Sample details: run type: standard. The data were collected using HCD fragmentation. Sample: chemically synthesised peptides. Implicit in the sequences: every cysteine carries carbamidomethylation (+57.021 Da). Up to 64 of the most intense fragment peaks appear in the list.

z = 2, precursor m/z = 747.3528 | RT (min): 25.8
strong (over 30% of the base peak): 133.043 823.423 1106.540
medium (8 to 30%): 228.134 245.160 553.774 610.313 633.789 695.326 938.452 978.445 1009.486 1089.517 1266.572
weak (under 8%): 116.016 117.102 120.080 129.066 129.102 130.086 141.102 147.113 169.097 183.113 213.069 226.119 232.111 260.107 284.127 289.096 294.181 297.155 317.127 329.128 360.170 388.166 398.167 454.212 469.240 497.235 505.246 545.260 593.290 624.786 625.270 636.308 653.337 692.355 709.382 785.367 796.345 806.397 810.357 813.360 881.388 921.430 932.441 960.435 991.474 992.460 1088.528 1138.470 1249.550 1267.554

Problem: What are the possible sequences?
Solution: AGVCPADNVRCFK
Reliability: 0.99
Next best: none

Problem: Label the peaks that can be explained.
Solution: 147.11 -> y1+, 294.18 -> y2+, 454.21 -> y3+, 610.31 -> y4+, 709.38 -> y5+, 823.42 -> y6+, 938.45 -> y7+, 1009.49 -> y8+, 505.25 -> y8++, 1106.54 -> y9+, 553.77 -> y9++, 1266.57 -> y10+, 633.79 -> y10++, 129.07 -> b2+, 228.13 -> b3+, 388.17 -> b4+, 129.10 -> y1-H2O+, 130.09 -> y1-NH3+, 593.29 -> y4-NH3+, 692.36 -> y5-NH3+, 806.40 -> y6-NH3+, 921.43 -> y7-NH3+, 991.47 -> y8-H2O+, 992.46 -> y8-NH3+, 1088.53 -> y9-H2O+, 1089.52 -> y9-NH3+, 545.26 -> y9-NH3++, 1249.55 -> y10-NH3+, 624.79 -> y10-H2O++, 360.17 -> a4+, 141.10 -> int. PA-CO, 169.10 -> int. PA, 232.11 -> int. VC-CO, 260.11 -> int. VC, 317.13 -> int. GVC, 329.13 -> int. CPA, 398.17 -> int. PADN, 497.24 -> int. PADNV, 653.34 -> int. PADNVR, 120.08 -> imm F, 133.04 -> imm C(cam)